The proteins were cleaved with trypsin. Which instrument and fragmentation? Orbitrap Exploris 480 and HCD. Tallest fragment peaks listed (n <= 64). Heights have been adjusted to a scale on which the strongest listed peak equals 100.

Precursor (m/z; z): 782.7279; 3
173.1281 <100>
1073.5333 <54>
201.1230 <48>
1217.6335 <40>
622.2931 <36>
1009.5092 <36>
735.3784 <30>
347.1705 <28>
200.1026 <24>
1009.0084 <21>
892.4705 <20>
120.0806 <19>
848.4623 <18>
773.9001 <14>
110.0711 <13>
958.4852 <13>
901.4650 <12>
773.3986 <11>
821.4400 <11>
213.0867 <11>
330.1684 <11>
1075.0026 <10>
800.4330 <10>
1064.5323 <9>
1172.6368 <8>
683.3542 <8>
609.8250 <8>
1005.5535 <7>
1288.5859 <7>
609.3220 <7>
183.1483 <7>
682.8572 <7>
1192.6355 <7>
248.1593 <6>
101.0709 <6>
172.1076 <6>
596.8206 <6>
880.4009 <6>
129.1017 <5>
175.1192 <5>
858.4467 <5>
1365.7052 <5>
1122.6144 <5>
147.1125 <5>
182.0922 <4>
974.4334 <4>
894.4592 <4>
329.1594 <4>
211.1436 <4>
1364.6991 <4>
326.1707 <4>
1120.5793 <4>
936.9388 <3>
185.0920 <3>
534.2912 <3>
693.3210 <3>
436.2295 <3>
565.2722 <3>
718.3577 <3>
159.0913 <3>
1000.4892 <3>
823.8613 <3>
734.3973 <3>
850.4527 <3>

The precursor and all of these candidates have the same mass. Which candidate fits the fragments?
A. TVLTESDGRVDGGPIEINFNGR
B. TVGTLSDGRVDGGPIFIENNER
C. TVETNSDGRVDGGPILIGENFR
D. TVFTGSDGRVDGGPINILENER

The answer is TVETNSDGRVDGGPILIGENFR, option C. Counting the matched b and y ions gives 3 for A, 3 for B, 16 for C and 3 for D.

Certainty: secure
Ion assignments:
Imm-F: 120.0806
a2: 173.1281
y1: 175.1192
internal PI-CO: 183.1483
b2: 201.1230
internal PI: 211.1436
internal DGR: 329.1594
b3: 330.1684
y3: 436.2295
y4: 565.2722
y5: 622.2931
b14++: 693.3210
y6-NH3: 718.3577
y6: 735.3784
y15++: 800.4330
y7: 848.4623
y17++: 901.4650
y18++: 958.4852
y19-NH3++: 1000.4892
y19++: 1009.0084
y19++ isotope: 1009.5092
y20-H2O++: 1064.5323
y20++: 1073.5333
y11: 1172.6368
b13: 1288.5859
Likely also present: QAFPDIASTVNTATK (2+), giving y1 147.1125, b2 200.1026, y2 248.1593, b3 347.1705, y5 534.2912, y8 821.4400, y9 892.4705, y10 1005.5535, y11 1120.5793, y12 1217.6335, y13 1364.6991